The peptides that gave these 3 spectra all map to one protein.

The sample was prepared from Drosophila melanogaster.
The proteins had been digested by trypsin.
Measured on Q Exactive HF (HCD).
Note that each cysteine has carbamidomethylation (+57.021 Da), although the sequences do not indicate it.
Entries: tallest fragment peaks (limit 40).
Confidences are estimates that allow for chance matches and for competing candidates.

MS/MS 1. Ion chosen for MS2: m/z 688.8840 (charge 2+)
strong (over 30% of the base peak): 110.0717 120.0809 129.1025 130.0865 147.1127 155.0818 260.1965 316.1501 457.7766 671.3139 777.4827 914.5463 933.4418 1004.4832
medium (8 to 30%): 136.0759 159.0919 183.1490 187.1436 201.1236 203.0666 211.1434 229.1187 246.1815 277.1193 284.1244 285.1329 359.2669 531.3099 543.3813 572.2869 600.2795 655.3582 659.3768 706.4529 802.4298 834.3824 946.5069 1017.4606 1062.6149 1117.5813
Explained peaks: 110.0717 [imm H] | 120.0809 [imm F] | 129.1025 [y1-H2O] | 130.0865 [y1-NH3] | 136.0759 [imm Y] | 147.1127 [y1] | 201.1236 [int DI-CO] | 203.0666 [b2] | 229.1187 [int DI] | 260.1965 [y2] | 285.1329 [int FH] | 316.1501 [b3] | 457.7766 [y8²⁺] | 531.3099 [y9²⁺] | 543.3813 [y5] | 600.2795 [b5] | 671.3139 [b6] | 706.4529 [y6] | 777.4827 [y7] | 834.3824 [b7] | 914.5463 [y8] | 933.4418 [b8] | 1004.4832 [b9]
Rank 1: SDIFHAYVALLK, firm

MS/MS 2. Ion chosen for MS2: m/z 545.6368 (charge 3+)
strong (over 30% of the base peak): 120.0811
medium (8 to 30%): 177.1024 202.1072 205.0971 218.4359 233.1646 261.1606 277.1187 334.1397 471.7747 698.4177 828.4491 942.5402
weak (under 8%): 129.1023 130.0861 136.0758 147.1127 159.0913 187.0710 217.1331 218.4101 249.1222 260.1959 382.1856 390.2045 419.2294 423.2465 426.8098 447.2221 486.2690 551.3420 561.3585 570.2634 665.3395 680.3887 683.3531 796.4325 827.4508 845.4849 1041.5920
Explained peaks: 120.0811 [imm F] | 129.1023 [y1-H2O] | 130.0861 [y1-NH3] | 147.1127 [y1] | 177.1024 [a2] | 187.0710 [int GE] | 205.0971 [b2] | 233.1646 [int FL-CO] | 249.1222 [int EF-CO] | 260.1959 [y2] | 261.1606 [int FL] | 277.1187 [int EF] | 334.1397 [b3] | 382.1856 [int PFH] | 390.2045 [int EFL] | 423.2465 [y7²⁺] | 447.2221 [int GEFL] | 471.7747 [y8²⁺] | 561.3585 [y5] | 570.2634 [int PFHST] | 683.3531 [int PFHSTI] | 698.4177 [y6] | 828.4491 [y7-NH3] | 845.4849 [y7] | 942.5402 [y8]
Rank 1: FGEFLVPFHSTILK, firm

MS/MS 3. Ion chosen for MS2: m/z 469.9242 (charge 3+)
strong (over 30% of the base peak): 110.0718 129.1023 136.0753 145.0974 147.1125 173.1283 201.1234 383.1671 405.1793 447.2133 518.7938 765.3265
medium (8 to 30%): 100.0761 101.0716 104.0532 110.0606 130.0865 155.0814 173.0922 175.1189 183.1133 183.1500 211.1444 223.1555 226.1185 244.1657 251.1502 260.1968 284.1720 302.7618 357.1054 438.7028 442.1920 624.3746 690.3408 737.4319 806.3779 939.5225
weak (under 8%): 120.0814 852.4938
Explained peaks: 101.0716 [imm Q] | 110.0718 [imm H] | 129.1023 [y1-H2O] | 130.0865 [y1-NH3] | 145.0974 [a2] | 147.1125 [y1] | 155.0814 [b2-H2O] | 173.0922 [b2] | 226.1185 [b3-H2O] | 284.1720 [y2] | 518.7938 [y9²⁺] | 852.4938 [y7] | 939.5225 [y8]
Rank 1: ATAGAPSEVVQLHK, firm

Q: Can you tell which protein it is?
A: Cullin-associated NEDD8-dissociated protein 1 (Cand1, Q9VKY2).

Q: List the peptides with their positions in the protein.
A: FGEFLVPFHSTILK (163-176), SDIFHAYVALLK (388-399), ATAGAPSEVVQLHK (793-806).

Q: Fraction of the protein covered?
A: 40 of its 1248 residues (3%).